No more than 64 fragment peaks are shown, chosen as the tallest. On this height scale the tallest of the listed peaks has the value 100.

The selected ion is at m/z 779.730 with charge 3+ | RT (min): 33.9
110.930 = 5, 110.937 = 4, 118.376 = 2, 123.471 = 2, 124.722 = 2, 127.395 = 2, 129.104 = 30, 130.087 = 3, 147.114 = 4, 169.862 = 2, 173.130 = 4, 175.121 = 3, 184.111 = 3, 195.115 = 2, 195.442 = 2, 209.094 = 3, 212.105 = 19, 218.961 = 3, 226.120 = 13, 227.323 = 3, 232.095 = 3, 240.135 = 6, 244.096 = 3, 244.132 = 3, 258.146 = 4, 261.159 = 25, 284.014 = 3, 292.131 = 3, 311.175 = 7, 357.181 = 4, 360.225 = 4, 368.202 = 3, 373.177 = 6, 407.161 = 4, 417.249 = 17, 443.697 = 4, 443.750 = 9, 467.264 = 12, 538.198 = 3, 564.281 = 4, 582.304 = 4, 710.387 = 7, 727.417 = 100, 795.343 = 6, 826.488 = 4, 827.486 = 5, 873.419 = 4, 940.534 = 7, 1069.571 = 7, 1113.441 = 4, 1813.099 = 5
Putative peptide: YLSFHFKSGSLENVPNVGVNK selected as M+1, 90%
Modifications: none
Calculated monoisotopic mass: 2335.1961 Da
Share of listed intensity explained: 71%
Bonds covered: 8 of 20
Source protein: Biliverdin reductase A (BLVRA, P53004)
Taxon: Homo sapiens
Order not shown by the fragments: Y1-L11, P15-V17
Matched peaks: {"727.417": "y7", "129.104": "y1-H2O", "261.159": "y2", "212.105": "internal PN", "417.249": "y4", "467.264": "internal PNVGV", "1069.571": "y10", "311.175": "internal NVP", "710.387": "y7-NH3", "940.534": "y9", "240.135": "internal GSL-H2O", "827.486": "y8 M+1", "360.225": "y3", "258.146": "internal GSL", "147.114": "y1", "826.488": "y8", "357.181": "internal LEN", "244.096": "internal EN", "130.087": "y1-NH3", "232.095": "internal SGS", "244.132": "y2-NH3", "184.111": "internal PN-CO"}

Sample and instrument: In terms of species, the sample is from Homo sapiens. The proteins were cleaved with trypsin. Fragmentation was done with HCD.